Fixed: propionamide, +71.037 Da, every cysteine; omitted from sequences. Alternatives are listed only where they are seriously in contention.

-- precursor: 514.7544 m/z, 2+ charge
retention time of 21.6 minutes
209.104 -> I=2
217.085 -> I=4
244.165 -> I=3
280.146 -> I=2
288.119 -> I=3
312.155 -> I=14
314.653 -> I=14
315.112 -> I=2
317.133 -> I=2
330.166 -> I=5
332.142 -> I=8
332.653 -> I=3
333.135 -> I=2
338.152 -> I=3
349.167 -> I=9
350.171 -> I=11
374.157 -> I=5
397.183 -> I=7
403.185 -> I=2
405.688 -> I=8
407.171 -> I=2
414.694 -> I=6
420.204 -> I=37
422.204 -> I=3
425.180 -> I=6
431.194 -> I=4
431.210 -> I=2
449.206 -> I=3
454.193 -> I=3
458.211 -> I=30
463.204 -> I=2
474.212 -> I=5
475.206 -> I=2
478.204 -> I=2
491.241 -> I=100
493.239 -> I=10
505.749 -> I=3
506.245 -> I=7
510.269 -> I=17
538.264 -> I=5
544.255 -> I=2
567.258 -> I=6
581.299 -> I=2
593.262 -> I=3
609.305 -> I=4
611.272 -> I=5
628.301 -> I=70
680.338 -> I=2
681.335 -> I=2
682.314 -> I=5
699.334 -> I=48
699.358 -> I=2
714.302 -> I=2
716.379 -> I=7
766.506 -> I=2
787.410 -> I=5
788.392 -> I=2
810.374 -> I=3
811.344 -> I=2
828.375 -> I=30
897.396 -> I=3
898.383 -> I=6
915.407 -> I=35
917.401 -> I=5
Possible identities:
- LSEAHAACR	99%
Modifications: only the fixed ones; Elemental formula: C41H69N15O14S; Calculated mass: 1027.4869 Da; Precursor error: +7.1 ppm; Matched intensity: 83%; Bond coverage: 7 of 8; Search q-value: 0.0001; Protein match: Hyaluronan and proteoglycan link protein 2 (HAPLN2, Q9GZV7); Neutral mass: 1027.494 Da; Termini: one end was not made by the enzyme
Annotation:
209.104 -> I=2 int. AH
217.085 -> I=4 ?
244.165 -> I=3 ?
280.146 -> I=2 ?
288.119 -> I=3 int. SEA
312.155 -> I=14 b3-H2O+
314.653 -> I=14 y5++
315.112 -> I=2 ?
317.133 -> I=2 ?
330.166 -> I=5 b3+
332.142 -> I=8 y2-NH3+
332.653 -> I=3 ?
333.135 -> I=2 ?
338.152 -> I=3 ?
349.167 -> I=9 y2+
350.171 -> I=11 y6++
374.157 -> I=5 ?
397.183 -> I=7 ?
403.185 -> I=2 ?
405.688 -> I=8 y7-H2O++
407.171 -> I=2 ?
414.694 -> I=6 y7++
420.204 -> I=37 y3+
422.204 -> I=3 ?
425.180 -> I=6 int. SEAH
431.194 -> I=4 ?
431.210 -> I=2 ?
449.206 -> I=3 y8-H2O++
454.193 -> I=3 ?
458.211 -> I=30 y8++
463.204 -> I=2 ?
474.212 -> I=5 y4-NH3+
475.206 -> I=2 ?
478.204 -> I=2 ?
491.241 -> I=100 y4+
493.239 -> I=10 ?
505.749 -> I=3 precursor-H2O++
506.245 -> I=7 precursor-NH3++
510.269 -> I=17 a5+
538.264 -> I=5 b5+
544.255 -> I=2 ?
567.258 -> I=6 ?
581.299 -> I=2 ?
593.262 -> I=3 ?
609.305 -> I=4 b6+
611.272 -> I=5 y5-NH3+
628.301 -> I=70 y5+
680.338 -> I=2 b7+
681.335 -> I=2 ?
682.314 -> I=5 y6-NH3+
699.334 -> I=48 y6+
699.358 -> I=2 ?
714.302 -> I=2 ?
716.379 -> I=7 ?
766.506 -> I=2 ?
787.410 -> I=5 ?
788.392 -> I=2 ?
810.374 -> I=3 y7-H2O+
811.344 -> I=2 y7-NH3+
828.375 -> I=30 y7+
897.396 -> I=3 y8-H2O+
898.383 -> I=6 y8-NH3+
915.407 -> I=35 y8+
917.401 -> I=5 ?

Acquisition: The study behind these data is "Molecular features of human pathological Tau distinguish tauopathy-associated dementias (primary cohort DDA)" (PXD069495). Organism(s): Homo sapiens. Digestion: trypsin. Instrument | timsTOF Pro.